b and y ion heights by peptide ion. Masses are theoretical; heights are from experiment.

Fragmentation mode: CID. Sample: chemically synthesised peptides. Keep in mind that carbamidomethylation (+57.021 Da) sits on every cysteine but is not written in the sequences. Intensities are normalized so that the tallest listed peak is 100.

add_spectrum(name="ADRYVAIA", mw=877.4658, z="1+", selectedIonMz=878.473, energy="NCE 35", peaks={
    343.17: (7, "b3"),
    506.24: (3, "b4"),
    605.30: (6, "b5"),
    676.34: (19, "b6"),
    692.41: (100, "y6"),
    789.43: (51, "b7"),
    807.44: (23, "y7")
})

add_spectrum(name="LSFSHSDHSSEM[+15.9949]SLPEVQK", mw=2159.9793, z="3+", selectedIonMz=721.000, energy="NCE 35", peaks={
    275.17: (5, "y2"),
    330.16: (3, "b6++"),
    348.19: (1, "b3"),
    357.21: (1, "y6++"),
    374.24: (7, "y3"),
    435.22: (3, "b4"),
    456.20: (6, "b8++"),
    474.25: (3, "y8++"),
    499.72: (4, "b9++"),
    503.28: (3, "y4"),
    538.77: (2, "y9++"),
    543.24: (3, "b10++"),
    572.28: (6, "b5"),
    582.28: (6, "y10++"),
    600.34: (100, "y5"),
    607.76: (20, "b11++"),
    625.80: (2, "y11++"),
    659.31: (4, "b6"),
    681.27: (29, "b12++"),
    694.33: (10, "y12++"),
    713.42: (19, "y6"),
    724.79: (4, "b13++"),
    751.84: (2, "y13++"),
    774.34: (5, "b7"),
    781.33: (41, "b14++"),
    795.36: (10, "y14++"),
    800.45: (21, "y7"),
    863.89: (24, "y15++"),
    894.38: (14, "b16++"),
    907.40: (21, "y16++"),
    911.40: (12, "b8"),
    943.91: (10, "b17++"),
    947.49: (10, "y8"),
    980.94: (15, "y17++"),
    998.43: (4, "b9"),
    1007.94: (10, "b18++"),
    1024.45: (4, "y18++"),
    1076.53: (5, "y9"),
    1085.46: (3, "b10"),
    1163.56: (4, "y10"),
    1214.51: (4, "b11"),
    1250.59: (3, "y11"),
    1561.66: (3, "b14")
})

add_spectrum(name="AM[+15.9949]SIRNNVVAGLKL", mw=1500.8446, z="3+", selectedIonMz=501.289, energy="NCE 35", peaks={
    187.14: (1, "y3++"),
    219.08: (3, "b2"),
    260.20: (11, "y2"),
    288.15: (2, "b5++"),
    300.71: (8, "y6++"),
    345.17: (2, "b6++"),
    350.24: (2, "y7++"),
    373.28: (7, "y3"),
    402.20: (24, "b7++"),
    407.26: (3, "y8++"),
    419.20: (3, "b4"),
    430.30: (33, "y4"),
    451.73: (100, "b8++"),
    464.28: (6, "y9++"),
    501.34: (1, "y5"),
    536.78: (13, "b10++"),
    542.34: (6, "y10++"),
    565.29: (7, "b11++"),
    575.30: (4, "b5"),
    598.88: (8, "y11++"),
    600.41: (100, "y6"),
    621.83: (15, "b12++"),
    642.39: (72, "y12++"),
    685.88: (31, "b13++"),
    689.34: (1, "b6"),
    699.48: (4, "y7"),
    715.91: (4, "y13++"),
    803.38: (5, "b7"),
    813.52: (4, "y8"),
    902.45: (10, "b8")
})

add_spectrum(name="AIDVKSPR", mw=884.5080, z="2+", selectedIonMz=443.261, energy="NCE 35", peaks={
    175.12: (4, "y1"),
    185.13: (17, "b2"),
    244.15: (7, "y4++"),
    272.17: (8, "y2"),
    293.69: (34, "y5++"),
    300.16: (57, "b3"),
    351.20: (100, "y6++"),
    356.21: (1, "b7++"),
    359.20: (60, "y3"),
    399.22: (14, "b4"),
    407.74: (22, "y7++"),
    487.30: (81, "y4"),
    527.32: (2, "b5"),
    586.37: (48, "y5"),
    614.35: (3, "b6"),
    701.39: (79, "y6")
})

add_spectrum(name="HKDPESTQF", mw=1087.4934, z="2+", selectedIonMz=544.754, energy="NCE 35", peaks={
    166.09: (2, "y1"),
    266.16: (15, "b2"),
    294.14: (12, "y2"),
    304.15: (2, "b5++"),
    347.66: (1, "b6++"),
    381.19: (16, "b3"),
    395.19: (5, "y3"),
    398.19: (2, "b7++"),
    462.21: (100, "b8++"),
    476.22: (1, "y8++"),
    478.24: (5, "b4"),
    482.22: (6, "y4"),
    607.28: (24, "b5"),
    694.32: (12, "b6"),
    708.32: (25, "y6"),
    795.36: (22, "b7"),
    823.35: (14, "y7"),
    923.42: (8, "b8"),
    951.44: (7, "y8")
})

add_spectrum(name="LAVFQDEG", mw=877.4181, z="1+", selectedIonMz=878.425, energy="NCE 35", peaks={
    284.20: (2, "b3"),
    320.11: (1, "y3"),
    431.27: (6, "b4"),
    448.17: (17, "y4"),
    559.32: (29, "b5"),
    595.24: (58, "y5"),
    674.35: (49, "b6"),
    694.30: (30, "y6"),
    765.34: (2, "y7"),
    803.39: (100, "b7")
})